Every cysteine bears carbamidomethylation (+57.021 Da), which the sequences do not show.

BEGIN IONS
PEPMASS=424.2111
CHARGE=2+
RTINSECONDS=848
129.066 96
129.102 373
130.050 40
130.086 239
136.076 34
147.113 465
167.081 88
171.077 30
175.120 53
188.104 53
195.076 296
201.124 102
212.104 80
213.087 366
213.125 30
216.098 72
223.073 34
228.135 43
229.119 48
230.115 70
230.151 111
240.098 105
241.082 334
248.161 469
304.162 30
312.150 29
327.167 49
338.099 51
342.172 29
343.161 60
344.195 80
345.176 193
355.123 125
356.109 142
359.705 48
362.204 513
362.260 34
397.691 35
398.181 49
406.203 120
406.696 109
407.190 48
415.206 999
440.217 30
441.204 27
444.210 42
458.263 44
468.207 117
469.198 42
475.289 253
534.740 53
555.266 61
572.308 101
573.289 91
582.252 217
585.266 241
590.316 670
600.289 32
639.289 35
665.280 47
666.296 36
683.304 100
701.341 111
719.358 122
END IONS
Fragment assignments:
mz,ion
129.102,y1-H2O
130.086,y1-NH3
147.113,y1
188.104,internal NT-CO
201.124,internal DL-CO
216.098,internal NT
228.135,internal LN
229.119,internal DL
230.115,a2
230.151,y2-H2O
240.098,b2-H2O
241.082,b2-NH3
248.161,y2
343.161,internal DLN
344.195,y3-H2O
345.176,y3-NH3
355.123,b3-H2O
356.109,b3-NH3
362.204,y3
415.206,prec-H2O²⁺
444.210,internal DLNT
458.263,y4-NH3
468.207,b4-H2O
469.198,b4-NH3
475.289,y4
572.308,y5-H2O
573.289,y5-NH3
582.252,b5-H2O
590.316,y5
683.304,b6-H2O
701.341,y6-H2O
719.358,y6
Likeliest peptide: QEDLNTK
Match confidence: 0.99
Alternatives: nothing close
PTMs: none | Calculated monoisotopic mass: 846.4083 Da | Error: -0.8 ppm | Matched intensity: 74% | Bond coverage: 6 of 6 | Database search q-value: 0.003 | Species: Dicentrarchus labrax | Neutral mass: 846.408 Da

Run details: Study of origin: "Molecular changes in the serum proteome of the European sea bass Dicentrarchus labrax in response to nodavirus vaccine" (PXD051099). Sample from Dicentrarchus labrax. Experimental condition: material: blood serum. Protease for the digest: trypsin. Measurements were performed with Orbitrap Exploris 480 as the instrument.